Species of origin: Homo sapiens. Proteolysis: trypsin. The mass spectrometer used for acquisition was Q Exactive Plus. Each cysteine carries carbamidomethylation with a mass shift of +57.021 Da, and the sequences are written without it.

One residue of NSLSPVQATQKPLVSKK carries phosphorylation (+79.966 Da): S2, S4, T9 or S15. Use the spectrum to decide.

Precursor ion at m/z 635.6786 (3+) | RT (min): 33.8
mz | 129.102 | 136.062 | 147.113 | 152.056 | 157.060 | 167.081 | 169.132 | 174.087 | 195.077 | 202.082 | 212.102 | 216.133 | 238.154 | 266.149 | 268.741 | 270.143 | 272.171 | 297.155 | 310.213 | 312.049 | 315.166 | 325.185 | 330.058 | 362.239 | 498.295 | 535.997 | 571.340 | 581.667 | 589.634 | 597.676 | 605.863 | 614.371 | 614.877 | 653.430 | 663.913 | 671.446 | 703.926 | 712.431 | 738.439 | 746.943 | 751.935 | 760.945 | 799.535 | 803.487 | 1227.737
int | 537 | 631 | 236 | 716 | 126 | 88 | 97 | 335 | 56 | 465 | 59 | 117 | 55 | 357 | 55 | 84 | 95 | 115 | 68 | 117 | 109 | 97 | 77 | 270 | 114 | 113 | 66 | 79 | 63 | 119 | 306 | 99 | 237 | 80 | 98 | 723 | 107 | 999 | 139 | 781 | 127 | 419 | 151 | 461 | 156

Site = S4; peptide = NSLS[Phospho]PVQATQKPLVSKK. Agreement with b2+ at 202.082 and b3+ at 315.166 is found for S4 but not for S2. y11++ at 614.371, y13++ at 712.431 and y11+ at 1227.737 will fit S4 but will not fit T9. On the basis of y3+ at 362.239, y6+ at 671.446 and y13++ at 712.431, the site that fits is S4, not S15.

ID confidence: very high
Matched peaks:
129.102 y1-H2O+
147.113 y1+
174.087 a2+
202.082 b2+
216.133 int. SK
297.155 b3-H2O+
310.213 int. PLV
315.166 b3+
325.185 int. PVQ
362.239 y3+
605.863 y11-NH3++
614.371 y11++
653.430 y6-H2O+
663.913 y12++
671.446 y6+
703.926 y13-NH3++
712.431 y13++
746.943 y14-H3PO4++
799.535 y7+
803.487 y15-H3PO4++
1227.737 y11+